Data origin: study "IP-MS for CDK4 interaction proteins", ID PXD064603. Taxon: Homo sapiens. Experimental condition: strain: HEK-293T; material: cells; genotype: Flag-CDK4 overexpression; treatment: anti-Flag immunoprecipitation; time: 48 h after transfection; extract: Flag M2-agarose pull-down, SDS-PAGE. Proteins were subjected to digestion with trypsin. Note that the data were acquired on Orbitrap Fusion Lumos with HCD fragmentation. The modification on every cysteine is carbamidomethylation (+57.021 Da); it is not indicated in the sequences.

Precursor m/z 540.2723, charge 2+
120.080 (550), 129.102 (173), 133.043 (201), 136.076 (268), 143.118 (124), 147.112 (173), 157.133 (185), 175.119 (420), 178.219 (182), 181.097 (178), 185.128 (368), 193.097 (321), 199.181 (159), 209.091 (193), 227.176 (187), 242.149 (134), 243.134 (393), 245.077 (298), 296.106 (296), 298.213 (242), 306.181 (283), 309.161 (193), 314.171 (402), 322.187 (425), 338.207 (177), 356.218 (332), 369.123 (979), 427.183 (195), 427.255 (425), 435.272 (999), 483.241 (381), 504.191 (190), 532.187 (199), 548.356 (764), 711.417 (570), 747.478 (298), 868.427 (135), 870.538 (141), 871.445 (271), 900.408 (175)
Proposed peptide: (-17.03)-QPCYILFR (confidence 0.99)
Mods: cyclisation to pyroglutamate on the N-terminus; Formula: C51H74N12O12S; Calculated monoisotopic mass: 1078.5270 Da; Precursor error: +2.8 ppm; Share of listed intensity explained: 55%; Cleavages seen: 6 of 7; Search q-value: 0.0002; Order not fixed by the main ion series: Q1-P2
Fragment ions: [(175.12, "y1+"), (322.19, "y2+"), (435.27, "y3+"), (548.36, "y4+"), (711.42, "y5+"), (356.22, "y5++"), (871.45, "y6+"), (209.09, "b2+"), (369.12, "b3+"), (532.19, "b4+"), (181.10, "a2+"), (504.19, "a4+"), (199.18, "int(IL-CO)"), (227.18, "int(IL)"), (120.08, "Imm-F"), (133.04, "Imm-C(cam)"), (136.08, "Imm-Y")]